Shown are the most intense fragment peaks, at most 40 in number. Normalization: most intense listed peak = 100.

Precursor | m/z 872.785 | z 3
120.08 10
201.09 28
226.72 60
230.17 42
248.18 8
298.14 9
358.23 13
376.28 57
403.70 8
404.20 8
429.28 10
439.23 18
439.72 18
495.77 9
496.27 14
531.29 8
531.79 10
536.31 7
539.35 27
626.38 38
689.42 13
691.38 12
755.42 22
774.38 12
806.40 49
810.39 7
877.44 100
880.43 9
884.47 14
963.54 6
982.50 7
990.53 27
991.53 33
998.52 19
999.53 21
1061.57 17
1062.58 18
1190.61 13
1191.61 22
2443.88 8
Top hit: (tmt)-QAFDDAIAELDSLNEESYK(tmt) [99%]
Mods: a TMT 6/10/11-plex tag on the N-terminus and a TMT 6/10/11-plex tag on K19; Elemental formula: C109[13C]8H180N24[15N]2O41; Theoretical neutral mass: 2615.3008 Da; Matched intensity: 69%; Bonds covered: 14 of 18; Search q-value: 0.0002; Residues the ladder does not order: F3-D4, L10-L13
Fragment matches:
877.44	b6
376.28	y1
806.40	b5
230.17	whole tag
626.38	y3
991.53	b7 13C
201.09	AE internal
990.53	b7
539.35	y2
755.42	y4
999.53	y6 13C
998.52	y6
1062.58	b8 13C
1061.57	b8
884.47	y5
358.23	b1
1190.61	b9
691.38	b4
429.28	b2
120.08	Imm-F

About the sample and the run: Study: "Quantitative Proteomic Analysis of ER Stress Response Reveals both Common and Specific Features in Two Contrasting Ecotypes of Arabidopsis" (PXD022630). Sample source (organism): Arabidopsis thaliana. Proteins were subjected to digestion with trypsin. Instrument = Q Exactive; fragmentation = HCD.